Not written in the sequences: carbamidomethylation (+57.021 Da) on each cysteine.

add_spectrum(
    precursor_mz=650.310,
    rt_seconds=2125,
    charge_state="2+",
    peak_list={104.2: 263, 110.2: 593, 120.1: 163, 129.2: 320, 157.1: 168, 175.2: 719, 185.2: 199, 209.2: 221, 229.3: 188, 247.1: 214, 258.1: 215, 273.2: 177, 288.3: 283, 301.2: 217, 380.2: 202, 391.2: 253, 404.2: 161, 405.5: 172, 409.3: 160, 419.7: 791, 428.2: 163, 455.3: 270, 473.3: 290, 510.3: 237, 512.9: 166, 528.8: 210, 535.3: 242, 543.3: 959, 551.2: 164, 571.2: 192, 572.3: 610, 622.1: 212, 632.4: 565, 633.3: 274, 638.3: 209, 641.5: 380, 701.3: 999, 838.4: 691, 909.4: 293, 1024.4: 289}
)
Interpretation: GSMDAHEVNALR
Assignment confidence: confident
Elemental formula: C52H86N18O19S
Intensity explained: 59%
Bond coverage: 9 of 11
Measured neutral mass: 1298.605 Da
Order taken from the database: S2-M3, N9-A10
Interpreted peaks: 701.3 y6 | 419.7 y7 2+ | 175.2 y1 | 838.4 y7 | 572.3 y5 | 110.2 imm. H | 641.5 parent-H2O 2+ | 909.4 y8 | 473.3 y4 | 1024.4 y9 | 288.3 y2 | 455.3 y4-H2O or y8 2+ | 104.2 imm. M | 391.2 b4 | 258.1 b3-H2O | 622.1 y11 2+ | 571.2 a6 | 157.1 y1-H2O | 512.9 y9 2+

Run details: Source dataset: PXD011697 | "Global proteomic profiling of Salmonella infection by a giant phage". Source species: Salmonella phage SPN3US. The sample: material: cells; medium: M9CA medium with glucose. Proteins were proteolysed with trypsin. Instrument | Orbitrap Fusion Lumos. Fragment masses are of low resolution, good to about 0.5 m/z.